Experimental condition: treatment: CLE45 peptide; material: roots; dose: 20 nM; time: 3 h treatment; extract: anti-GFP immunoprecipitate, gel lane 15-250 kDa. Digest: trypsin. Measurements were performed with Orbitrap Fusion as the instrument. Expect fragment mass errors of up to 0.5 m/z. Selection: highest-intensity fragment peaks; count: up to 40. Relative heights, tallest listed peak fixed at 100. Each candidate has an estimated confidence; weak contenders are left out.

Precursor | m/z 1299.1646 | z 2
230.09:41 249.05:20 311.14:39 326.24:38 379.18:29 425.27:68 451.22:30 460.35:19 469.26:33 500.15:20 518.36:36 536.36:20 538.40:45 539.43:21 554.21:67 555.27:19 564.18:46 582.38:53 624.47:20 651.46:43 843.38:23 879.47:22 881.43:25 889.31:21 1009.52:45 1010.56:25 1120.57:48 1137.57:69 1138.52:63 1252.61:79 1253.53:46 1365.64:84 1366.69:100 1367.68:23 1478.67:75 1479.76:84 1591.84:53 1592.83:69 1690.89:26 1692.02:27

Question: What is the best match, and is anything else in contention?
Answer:
- YM(+15.99)TGLPDIVIILDQQEEYTALR | 99%

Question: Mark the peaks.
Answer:
m/z 1479.76: y12 iso1
m/z 1365.64: y11
m/z 1252.61: y10
m/z 1478.67: y12
m/z 1137.57: y9
m/z 1138.52: y9 iso1
m/z 582.38: b5
m/z 1591.84: y13
m/z 1120.57: y9-NH3
m/z 564.18: b5-H2O
m/z 1253.53: y10 iso1
m/z 1009.52: y8
m/z 311.14: b2
m/z 469.26: b4
m/z 451.22: b4-H2O
m/z 1692.02: y14 iso1
m/z 1690.89: y14
m/z 1010.56: y8 iso1
m/z 881.43: y7
m/z 879.47: a8
m/z 889.31: b8-H2O
m/z 460.35: y4

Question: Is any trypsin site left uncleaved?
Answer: No, none.

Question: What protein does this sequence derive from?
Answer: Small ribosomal subunit protein uS2c (rps2, P56797), residues 157 to 178.

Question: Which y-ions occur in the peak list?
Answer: y4, y7, y8, y9, y10, y11, y12, y13 and y14.